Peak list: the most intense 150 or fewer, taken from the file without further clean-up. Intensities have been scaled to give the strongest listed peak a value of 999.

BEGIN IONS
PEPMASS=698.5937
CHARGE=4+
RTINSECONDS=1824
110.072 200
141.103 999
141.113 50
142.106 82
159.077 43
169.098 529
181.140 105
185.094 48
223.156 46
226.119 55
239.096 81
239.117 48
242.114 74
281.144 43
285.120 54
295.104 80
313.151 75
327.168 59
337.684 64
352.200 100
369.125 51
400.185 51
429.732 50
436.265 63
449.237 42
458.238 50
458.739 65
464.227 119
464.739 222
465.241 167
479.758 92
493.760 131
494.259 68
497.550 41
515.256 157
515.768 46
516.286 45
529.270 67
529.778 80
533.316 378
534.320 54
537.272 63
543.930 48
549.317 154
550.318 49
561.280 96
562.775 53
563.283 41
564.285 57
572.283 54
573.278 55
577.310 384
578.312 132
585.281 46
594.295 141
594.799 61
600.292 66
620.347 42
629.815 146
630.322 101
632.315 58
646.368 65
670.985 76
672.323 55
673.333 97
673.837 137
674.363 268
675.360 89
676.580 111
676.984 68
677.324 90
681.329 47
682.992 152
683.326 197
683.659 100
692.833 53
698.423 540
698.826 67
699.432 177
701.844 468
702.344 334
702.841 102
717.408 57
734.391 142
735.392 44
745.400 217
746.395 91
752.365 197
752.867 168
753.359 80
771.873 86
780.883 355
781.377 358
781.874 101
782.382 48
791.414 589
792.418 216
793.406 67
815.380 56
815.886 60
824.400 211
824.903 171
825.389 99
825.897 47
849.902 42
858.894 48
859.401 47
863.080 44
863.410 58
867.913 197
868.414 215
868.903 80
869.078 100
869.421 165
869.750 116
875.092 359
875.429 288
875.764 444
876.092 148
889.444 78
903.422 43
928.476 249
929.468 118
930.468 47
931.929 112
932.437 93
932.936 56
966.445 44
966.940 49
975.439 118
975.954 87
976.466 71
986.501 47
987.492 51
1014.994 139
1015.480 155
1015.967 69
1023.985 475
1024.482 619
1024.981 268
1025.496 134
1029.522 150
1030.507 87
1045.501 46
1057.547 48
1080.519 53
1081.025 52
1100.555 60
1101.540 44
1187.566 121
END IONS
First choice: APPQTHLPSGASSGTGSASATHGGGSPPGTR(+6.02)
Confidence: 99%
Alternative assignments: none close
Theoretical neutral mass: 2790.3377 Da
Cleavages seen: 22 of 30
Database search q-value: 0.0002
From protein: Large proline-rich protein BAG6 (BAG6, P46379)
Protein positions: 88-118
Protein's organism: Homo sapiens
Residues whose order the peaks leave open: A1-P2, P3-H6, P8-S9, P28-T30
Ions assigned: 110.072 immonium H, 141.103 a2, 142.106 a2 iso1, 159.077 int AS, 169.098 b2, 181.140 y1, 185.094 int PS, 226.119 int PQ, 242.114 int PSG, 313.151 int PSGA, 327.168 int PQT, 352.200 int THL, 400.185 int PSGAS, 436.265 y4, 464.227 int PQTH, 464.739 y10^2, 465.241 y10^2 iso1, 493.760 b10^2, 494.259 b10^2 iso1, 515.256 y11^2, 516.286 y5-NH3, 529.270 b11^2, 533.316 y5, 534.320 y5 iso1, 561.280 int PPQTH, 564.285 b12-NH3^2, 577.310 int PQTHL, 578.312 int PQTHL iso1, 594.295 y13^2, 594.799 y13^2 iso1, 620.347 y6, 629.815 y14^2, 630.322 y14^2 iso1, 632.315 b6, 673.333 y15^2, 673.837 y15^2 iso1, 674.363 int PPQTHL, 675.360 int PPQTHL iso1, 682.992 y24^3, 683.326 y24^3 iso1, 683.659 y24^3 iso2, 692.833 y16-H2O^2, 701.844 y16^2, 702.344 y16^2 iso1, 702.841 y16^2 iso2, 717.408 a7, 734.391 y8, 735.392 y8 iso1, 745.400 b7, 752.365 y17^2, 752.867 y17^2 iso1, 771.873 y18-H2O^2, 780.883 y18^2, 791.414 y9, 792.418 y9 iso1, 815.380 y19-H2O^2, 815.886 y19-H2O^2 iso1, 824.400 y19^2, 824.903 y19^2 iso1, 858.894 y20-H2O^2, 859.401 y20-H2O^2 iso1, 867.913 y20^2, 868.414 y20^2 iso1, 875.092 y29^3, 875.429 y29^3 iso1, 875.764 y29^3 iso2, 876.092 y29^3 iso3, 903.422 y21^2, 928.476 y10, 931.929 y22^2, 932.437 y22^2 iso1, 932.936 y22^2 iso2, 966.445 y23-H2O^2, 966.940 y23-H2O^2 iso1, 986.501 b10, 1014.994 y24-H2O^2, 1015.480 y24-NH3^2, 1023.985 y24^2, 1024.482 y24^2 iso1, 1024.981 y24^2 iso2, 1029.522 y11, 1057.547 b11, 1080.519 y25^2, 1081.025 y25^2 iso1, 1100.555 y12

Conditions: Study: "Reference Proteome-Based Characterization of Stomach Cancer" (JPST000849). The biological material was derived from Homo sapiens. Conditions of this sample: strain: SNU-16; material: cells; health: stomach cancer; fraction: fraction 6. Proteins were digested with trypsin. Mass spectrometer Q Exactive, fragmentation HCD.